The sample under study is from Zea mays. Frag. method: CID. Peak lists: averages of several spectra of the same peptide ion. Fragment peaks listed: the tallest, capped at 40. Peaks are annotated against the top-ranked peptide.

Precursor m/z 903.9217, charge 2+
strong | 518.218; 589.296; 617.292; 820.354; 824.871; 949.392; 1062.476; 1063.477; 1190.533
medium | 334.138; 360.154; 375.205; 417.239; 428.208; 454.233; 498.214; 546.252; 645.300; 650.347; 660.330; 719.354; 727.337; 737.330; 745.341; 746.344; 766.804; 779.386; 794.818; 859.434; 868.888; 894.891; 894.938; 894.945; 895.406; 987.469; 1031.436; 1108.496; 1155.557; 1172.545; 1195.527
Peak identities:
m/z 417.239: y3 +LER
m/z 660.330: y5 +QD
m/z 820.354: y6 +C(cam)
m/z 949.392: y7 +E
m/z 1062.476: y8 +L
m/z 1190.533: y9 +Q
m/z 645.300: y10++ +V
m/z 824.871: y13++ +MLD
m/z 518.218: b5
m/z 617.292: b6 +V
m/z 745.341: b7 +Q
m/z 987.469: b9 +LE
m/z 1172.545: y9-H2O
m/z 727.337: b7-H2O
m/z 589.296: a6
m/z 894.891: precursor-H2O++
m/z 895.406: precursor-NH3++
m/z 360.154: int. MLD
m/z 1063.477: y8 isotope
Candidate: ASMLDVQLEC(cam)QDLER
Match probability: 99%
Modifications: carbamidomethylation on C10
Molecular formula: C73H123N21O28S2
Backbone bonds with an ion: 8 of 14
Order taken from the database: A1-S2, M3-D5, Q11-D12, L13-R15